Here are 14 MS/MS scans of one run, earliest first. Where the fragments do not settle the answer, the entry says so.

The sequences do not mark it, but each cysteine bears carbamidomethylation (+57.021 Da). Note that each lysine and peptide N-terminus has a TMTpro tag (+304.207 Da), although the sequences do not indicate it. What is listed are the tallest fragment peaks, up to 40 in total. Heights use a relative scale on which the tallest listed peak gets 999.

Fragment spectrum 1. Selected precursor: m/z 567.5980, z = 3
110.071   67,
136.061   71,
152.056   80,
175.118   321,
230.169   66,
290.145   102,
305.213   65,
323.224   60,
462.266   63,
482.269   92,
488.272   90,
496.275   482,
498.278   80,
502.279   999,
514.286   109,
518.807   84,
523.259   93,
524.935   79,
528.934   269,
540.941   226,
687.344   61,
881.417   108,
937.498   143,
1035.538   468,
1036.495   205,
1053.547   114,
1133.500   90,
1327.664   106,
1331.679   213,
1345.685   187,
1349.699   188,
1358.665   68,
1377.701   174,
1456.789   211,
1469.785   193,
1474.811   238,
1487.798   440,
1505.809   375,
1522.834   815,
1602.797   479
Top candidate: RRNSSS(+79.97)S(+79.97)LSSR (confidence 0.15); else RRNS(+79.97)SSS(+79.97)LSSR (confidence 0.10); else RRNSS(+79.97)SS(+79.97)LSSR (confidence 0.10); else RRNSS(+79.97)S(+79.97)SLSSR (confidence 0.05); else other (confidence 0.60)
The fragments leave the site open.
Ion assignments (top candidate): y1 (175.118), y4 (462.266), whole tag (305.213)

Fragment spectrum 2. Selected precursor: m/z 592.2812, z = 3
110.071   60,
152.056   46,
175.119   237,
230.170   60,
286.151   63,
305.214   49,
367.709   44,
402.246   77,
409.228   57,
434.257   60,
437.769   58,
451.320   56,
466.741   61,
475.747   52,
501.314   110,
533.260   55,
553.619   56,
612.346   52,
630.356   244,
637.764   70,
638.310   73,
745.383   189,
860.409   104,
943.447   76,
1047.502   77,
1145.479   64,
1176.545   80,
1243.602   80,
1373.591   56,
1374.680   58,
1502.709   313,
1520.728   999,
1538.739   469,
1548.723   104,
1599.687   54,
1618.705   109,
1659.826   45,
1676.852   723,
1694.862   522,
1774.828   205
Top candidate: EGSRT(+79.97)DDEVVQR (confidence 0.90); else EGS(+79.97)RTDDEVVQR (confidence 0.05)
The fragments leave the site open.
Bond coverage: 8 of 11
Protein: Endoplasmin (Hsp90b1, P08113)
Ion assignments (top candidate): y1 (175.119), y3 (402.246), y4 (501.314), y5 (630.356), y6 (745.383), y7 (860.409), b1 (434.257), b4(2+) (367.709), b7 (1145.479), b8(2+) (637.764), b9 (1373.591), y2-NH3 (286.151), y5-H2O (612.346), y8-H3PO4 (943.447), y11-H3PO4 (1243.602), b5-H3PO4(2+) (409.228), b6-H3PO4(2+) (466.741), b7-H3PO4 (1047.502), b8-H3PO4 (1176.545), b9-H3PO4(2+) (638.310), b10-H3PO4 (1374.680), p (1774.828), whole tag (305.214)

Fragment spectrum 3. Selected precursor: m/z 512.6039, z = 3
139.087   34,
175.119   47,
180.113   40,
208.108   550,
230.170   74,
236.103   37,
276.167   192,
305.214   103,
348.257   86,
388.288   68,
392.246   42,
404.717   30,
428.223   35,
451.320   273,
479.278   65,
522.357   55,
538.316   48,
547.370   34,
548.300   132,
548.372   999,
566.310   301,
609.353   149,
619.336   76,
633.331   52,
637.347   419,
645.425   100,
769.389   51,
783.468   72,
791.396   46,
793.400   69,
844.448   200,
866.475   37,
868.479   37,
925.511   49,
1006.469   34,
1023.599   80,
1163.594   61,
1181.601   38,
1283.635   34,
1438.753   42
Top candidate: SSSASS(+79.97)PPK (confidence 0.90); else SSSAS(+79.97)SPPK (confidence 0.05)
The fragments leave the site open.
Bond coverage: 7 of 8
Protein: Methyl-CpG-binding protein 2 (Mecp2, Q9Z2D6)
Ion assignments (top candidate): y1 (451.320), y2 (548.372), y3 (645.425), b1 (392.246), b2 (479.278), b3 (566.310), b4 (637.347), b3-H2O (548.300), b4-H2O (619.336), b6-H3PO4 (793.400), a3 (538.316), a4 (609.353), whole tag (305.214)

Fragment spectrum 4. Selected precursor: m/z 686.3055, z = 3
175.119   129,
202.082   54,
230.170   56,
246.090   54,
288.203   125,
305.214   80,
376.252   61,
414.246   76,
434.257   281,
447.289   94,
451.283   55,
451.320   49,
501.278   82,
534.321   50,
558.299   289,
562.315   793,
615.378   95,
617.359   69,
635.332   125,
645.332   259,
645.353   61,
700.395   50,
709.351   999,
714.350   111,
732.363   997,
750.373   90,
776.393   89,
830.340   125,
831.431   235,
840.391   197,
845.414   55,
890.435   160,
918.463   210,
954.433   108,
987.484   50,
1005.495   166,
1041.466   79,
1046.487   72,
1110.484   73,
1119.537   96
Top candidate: EQM(+15.99)MNSSVSSGSGS(+79.97)LR (confidence 0.90); else EQM(+15.99)MNSSVSSGS(+79.97)GSLR (confidence 0.10)
The fragments leave the site open.
Bond coverage: 9 of 15
Protein: Disks large homolog 1 (Dlg1, Q811D0)
Ion assignments (top candidate): y1 (175.119), y2 (288.203), y8 (830.340), b1 (434.257), b2 (562.315), b3 (709.351), b4 (840.391), b5 (954.433), b6 (1041.466), y4-H3PO4 (414.246), y5-H3PO4 (501.278), y6-H3PO4 (558.299), y7-H3PO4 (645.332), y8-H3PO4 (732.363), y9-H3PO4 (831.431), y10-H3PO4 (918.463), y11-H3PO4 (1005.495), y12-H3PO4 (1119.537), b3-CH4SO (645.353), b4-CH4SO (776.393), b5-CH4SO (890.435), b7-H2O (1110.484), a2 (534.321), int. NS (202.082), int. MN (246.090), whole tag (305.214)

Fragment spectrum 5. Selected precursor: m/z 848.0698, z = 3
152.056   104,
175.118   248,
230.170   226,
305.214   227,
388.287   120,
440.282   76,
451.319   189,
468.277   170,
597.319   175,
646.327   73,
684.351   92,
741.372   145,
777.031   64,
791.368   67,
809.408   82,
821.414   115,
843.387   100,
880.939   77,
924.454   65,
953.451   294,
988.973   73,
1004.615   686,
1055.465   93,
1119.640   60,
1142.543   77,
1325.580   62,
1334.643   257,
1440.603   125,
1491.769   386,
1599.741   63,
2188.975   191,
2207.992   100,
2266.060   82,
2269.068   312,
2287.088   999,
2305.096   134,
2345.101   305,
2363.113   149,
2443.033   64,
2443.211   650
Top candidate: YESGPDGGEEDGTGS(+79.97)LKR (confidence 0.60); else YESGPDGGEEDGT(+79.97)GSLKR (confidence 0.25)
The fragments leave the site open.
Protein: Kinesin light chain (Klc1, Q7M6Z9)
Ion assignments (top candidate): y1 (175.118), b1 (468.277), b2 (597.319), b3 (684.351), b4 (741.372), b6 (953.451), b10 (1325.580), b11 (1440.603), y7-H3PO4 (1004.615), y8-H3PO4 (1119.640), y12-H3PO4 (1491.769), y15-H3PO4(2+) (880.939), y16-H3PO4(2+) (924.454), y17-H3PO4(2+) (988.973), a1 (440.282), whole tag (305.214)

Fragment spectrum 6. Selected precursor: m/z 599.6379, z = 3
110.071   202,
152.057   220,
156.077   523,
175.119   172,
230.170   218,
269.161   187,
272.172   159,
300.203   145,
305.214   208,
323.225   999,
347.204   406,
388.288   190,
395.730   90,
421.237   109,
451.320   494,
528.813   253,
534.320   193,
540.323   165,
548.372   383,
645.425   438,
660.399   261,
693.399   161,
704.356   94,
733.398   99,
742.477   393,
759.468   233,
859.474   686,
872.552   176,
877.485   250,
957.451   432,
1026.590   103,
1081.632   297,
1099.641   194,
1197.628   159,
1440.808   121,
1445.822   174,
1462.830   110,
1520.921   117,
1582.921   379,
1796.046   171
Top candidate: RYS(+79.97)PS(+79.97)PPPK (confidence 0.99)
Bond coverage: 4 of 8
Protein: Serine/arginine repetitive matrix protein 1 (Srrm1, Q52KI8)
Ion assignments: y1 (451.320), y2 (548.372), y3 (645.425), y4 (742.477), b3-H3PO4 (693.399), b3-H3PO4(2+) (347.204), b4-H3PO4(2+) (395.730), b5-H3PO4 (957.451), whole tag (305.214)

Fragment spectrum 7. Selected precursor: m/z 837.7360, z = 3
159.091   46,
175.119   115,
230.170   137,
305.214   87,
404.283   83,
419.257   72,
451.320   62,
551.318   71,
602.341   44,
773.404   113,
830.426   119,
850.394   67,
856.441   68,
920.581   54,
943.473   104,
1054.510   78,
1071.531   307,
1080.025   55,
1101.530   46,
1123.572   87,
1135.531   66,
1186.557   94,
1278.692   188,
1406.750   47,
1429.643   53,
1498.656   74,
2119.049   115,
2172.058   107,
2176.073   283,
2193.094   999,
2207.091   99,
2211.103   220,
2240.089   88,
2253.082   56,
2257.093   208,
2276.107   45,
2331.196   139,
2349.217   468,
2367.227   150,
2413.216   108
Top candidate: NKS(+79.97)NEDQSM(+15.99)GNWQIR (confidence 0.90)
Bond coverage: 5 of 14
Protein: Prelamin-A/C (Lmna, P48678)
Ion assignments: y1 (175.119), y4 (602.341), y6 (773.404), y9 (1135.531), b1 (419.257), y7-CH4SO (856.441), y8-CH4SO (943.473), y9-CH4SO (1071.531), y10-CH4SO (1186.557), y12-CH4SO (1429.643), b3-H3PO4 (920.581), b6-H3PO4 (1278.692), b7-H3PO4 (1406.750), W immonium (159.091), whole tag (305.214)

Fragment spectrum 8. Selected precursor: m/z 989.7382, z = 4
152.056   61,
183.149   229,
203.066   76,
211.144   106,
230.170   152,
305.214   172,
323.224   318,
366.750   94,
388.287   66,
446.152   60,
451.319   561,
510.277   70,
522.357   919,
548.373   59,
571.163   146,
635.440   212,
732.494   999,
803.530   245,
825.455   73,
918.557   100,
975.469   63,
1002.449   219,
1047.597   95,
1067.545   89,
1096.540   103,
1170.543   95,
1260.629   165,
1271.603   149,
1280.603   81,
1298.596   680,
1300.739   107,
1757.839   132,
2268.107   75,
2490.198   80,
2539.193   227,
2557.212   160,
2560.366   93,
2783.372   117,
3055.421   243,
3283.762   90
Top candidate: S(+79.97)DNEETLGRPAQPPNAGESPHSPGVEDAPIAK (confidence 0.30); else SDNEETLGRPAQPPNAGESPHS(+79.97)PGVEDAPIAK (confidence 0.30); else SDNEETLGRPAQPPNAGES(+79.97)PHSPGVEDAPIAK (confidence 0.20); else SDNEET(+79.97)LGRPAQPPNAGESPHSPGVEDAPIAK (confidence 0.10)
The fragments leave the site open.
Protein: LIM domain and actin-binding protein 1 (Lima1, Q9ERG0)
Ion assignments (top candidate): y1 (451.319), y2 (522.357), y3 (635.440), y4 (732.494), y4(2+) (366.750), y5 (803.530), y6 (918.557), y7 (1047.597), y10 (1300.739), b27-H3PO4 (3055.421), int. PI-CO (183.149), int. PI (211.144), whole tag (305.214)

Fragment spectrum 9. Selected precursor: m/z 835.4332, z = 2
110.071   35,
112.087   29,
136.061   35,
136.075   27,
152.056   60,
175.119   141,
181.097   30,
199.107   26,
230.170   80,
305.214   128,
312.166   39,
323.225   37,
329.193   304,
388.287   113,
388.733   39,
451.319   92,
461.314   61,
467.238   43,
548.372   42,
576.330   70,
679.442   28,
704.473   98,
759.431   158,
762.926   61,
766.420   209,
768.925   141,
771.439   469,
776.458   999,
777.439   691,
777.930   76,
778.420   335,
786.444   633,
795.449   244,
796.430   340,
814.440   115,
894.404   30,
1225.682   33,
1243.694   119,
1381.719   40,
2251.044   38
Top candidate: RISDPLTSS(+79.97)PGR (confidence 0.65); else RISDPLTS(+79.97)SPGR (confidence 0.15); else RISDPLT(+79.97)SSPGR (confidence 0.10)
The fragments leave the site open.
Protein: DNA replication licensing factor MCM2 (Mcm2, P97310)
Ion assignments (top candidate): y1 (175.119), y3 (329.193), y8 (894.404), b1 (461.314), b4 (776.458), y3-NH3 (312.166), y8-H3PO4 (796.430), b4-NH3 (759.431), b9-H3PO4 (1243.694), p-H3PO4(2+) (786.444), R-NH3 immonium (112.087), whole tag (305.214)

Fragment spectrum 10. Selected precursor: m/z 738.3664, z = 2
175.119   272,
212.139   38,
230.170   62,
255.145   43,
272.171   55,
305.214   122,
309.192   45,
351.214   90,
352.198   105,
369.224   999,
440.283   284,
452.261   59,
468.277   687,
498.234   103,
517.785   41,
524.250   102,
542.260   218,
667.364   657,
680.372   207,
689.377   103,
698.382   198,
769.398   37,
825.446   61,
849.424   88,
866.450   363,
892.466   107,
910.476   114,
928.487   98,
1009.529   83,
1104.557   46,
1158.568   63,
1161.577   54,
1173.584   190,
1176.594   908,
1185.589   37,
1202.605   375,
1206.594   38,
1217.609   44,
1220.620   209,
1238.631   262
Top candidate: YPPYTT(+79.97)PPR (confidence 0.98)
Bond coverage: 5 of 8
Protein: Kinesin-like protein KIF1C (Kif1c, O35071)
Ion assignments: y1 (175.119), y2 (272.171), y3 (369.224), b1 (468.277), b4 (825.446), y2-NH3 (255.145), y3-H2O (351.214), y3-NH3 (352.198), y4-H3PO4 (452.261), y8-H3PO4 (910.476), b6-H3PO4 (1009.529), a1 (440.283), p-H3PO4(2+) (689.377), whole tag (305.214)

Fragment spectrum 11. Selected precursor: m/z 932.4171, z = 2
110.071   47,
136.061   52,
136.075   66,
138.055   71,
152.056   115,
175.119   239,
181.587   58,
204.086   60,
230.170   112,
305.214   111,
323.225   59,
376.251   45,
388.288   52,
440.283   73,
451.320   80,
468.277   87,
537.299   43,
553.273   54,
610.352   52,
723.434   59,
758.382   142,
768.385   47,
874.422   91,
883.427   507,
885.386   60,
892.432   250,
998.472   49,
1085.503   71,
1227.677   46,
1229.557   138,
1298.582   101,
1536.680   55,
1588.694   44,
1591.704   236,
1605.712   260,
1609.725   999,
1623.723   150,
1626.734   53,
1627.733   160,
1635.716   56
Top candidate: YS(+79.97)GSSLSNMGAYSR (confidence 0.98)
Bond coverage: 7 of 13
Protein: Pleckstrin homology-like domain family B member 2 (Phldb2, Q8K1N2)
Ion assignments: y1 (175.119), y5 (553.273), y8 (885.386), y9 (998.472), y10 (1085.503), y12 (1229.557), b1 (468.277), y13-H3PO4 (1298.582), b2-H3PO4 (537.299), b5-H3PO4 (768.385), a1 (440.283), p-H3PO4(2+) (883.427), Y immonium (136.075), whole tag (305.214)

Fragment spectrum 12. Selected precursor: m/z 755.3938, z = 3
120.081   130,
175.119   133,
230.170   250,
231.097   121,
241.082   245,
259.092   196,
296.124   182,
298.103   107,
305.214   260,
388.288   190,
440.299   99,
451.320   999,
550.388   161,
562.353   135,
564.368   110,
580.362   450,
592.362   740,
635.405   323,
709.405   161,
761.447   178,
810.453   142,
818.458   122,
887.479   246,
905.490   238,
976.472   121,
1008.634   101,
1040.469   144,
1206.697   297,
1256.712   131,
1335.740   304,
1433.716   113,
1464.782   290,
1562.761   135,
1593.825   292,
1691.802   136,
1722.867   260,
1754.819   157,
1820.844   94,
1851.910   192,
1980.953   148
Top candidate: TSVPESIASAGTGS(+79.97)PSK (confidence 0.85); else other (confidence 0.15)
Bond coverage: 5 of 16
Protein: LIM and calponin homology domains-containing protein 1 (Limch1, Q3UH68)
Ion assignments: y1 (451.320), y3 (635.405), b3 (592.362), b5 (818.458), b6 (905.490), y5-H3PO4 (761.447), b6-H2O (887.479), a3 (564.368), whole tag (305.214)

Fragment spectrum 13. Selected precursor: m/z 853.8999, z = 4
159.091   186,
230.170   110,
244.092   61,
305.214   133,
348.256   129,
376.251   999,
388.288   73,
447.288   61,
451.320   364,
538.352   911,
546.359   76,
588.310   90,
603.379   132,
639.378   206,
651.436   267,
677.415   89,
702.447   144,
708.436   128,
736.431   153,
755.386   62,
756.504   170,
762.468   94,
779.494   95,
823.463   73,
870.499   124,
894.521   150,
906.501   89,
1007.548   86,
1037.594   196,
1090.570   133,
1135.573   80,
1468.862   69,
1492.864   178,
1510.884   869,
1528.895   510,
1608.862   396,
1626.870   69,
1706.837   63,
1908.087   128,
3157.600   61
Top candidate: APPS(+79.97)PSTTSSNNNSSSSSNSGWDQLSK (confidence 0.80); else other (confidence 0.20)
Ion assignments: y1 (451.320), y2 (538.352), y3 (651.436), y4 (779.494), y5 (894.521), b1 (376.251), y4-NH3 (762.468), b4-H3PO4 (639.378), b5-H3PO4 (736.431), b6-H3PO4 (823.463), a1 (348.256), int. DQ (244.092), W immonium (159.091), whole tag (305.214)

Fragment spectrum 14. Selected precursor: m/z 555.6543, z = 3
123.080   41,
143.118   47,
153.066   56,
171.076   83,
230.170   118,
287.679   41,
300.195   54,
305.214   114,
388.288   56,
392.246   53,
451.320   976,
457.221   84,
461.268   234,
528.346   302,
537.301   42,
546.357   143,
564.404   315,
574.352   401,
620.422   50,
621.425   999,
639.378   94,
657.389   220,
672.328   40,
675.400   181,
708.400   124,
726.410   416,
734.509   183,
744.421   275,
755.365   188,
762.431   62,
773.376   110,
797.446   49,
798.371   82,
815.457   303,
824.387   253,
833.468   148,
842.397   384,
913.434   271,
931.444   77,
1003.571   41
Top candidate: SS(+79.97)ITSALGLK (confidence 0.98)
Bond coverage: 7 of 9
Protein: cDNA sequence BC034090 (BC034090, A0A087WP46)
Ion assignments: y1 (451.320), y2 (564.404), y3 (621.425), y4 (734.509), b1 (392.246), b3 (672.328), b4 (773.376), b6 (931.444), b2-H3PO4 (461.268), b3-H3PO4 (574.352), b4-H3PO4 (675.400), b4-H2O (755.365), b5-H3PO4 (762.431), b5-H2O (842.397), b6-H3PO4 (833.468), b6-H2O (913.434), b8-H3PO4 (1003.571), whole tag (305.214)

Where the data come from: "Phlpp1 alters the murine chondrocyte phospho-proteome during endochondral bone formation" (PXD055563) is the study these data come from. Organism(s): Mus musculus. Recorded for this sample: material: chondrocytes; extract: phosphopeptide enriched (Fe-NTA); fraction: 09. Protease used: trypsin. Mass spectrometer used: Orbitrap Fusion Lumos.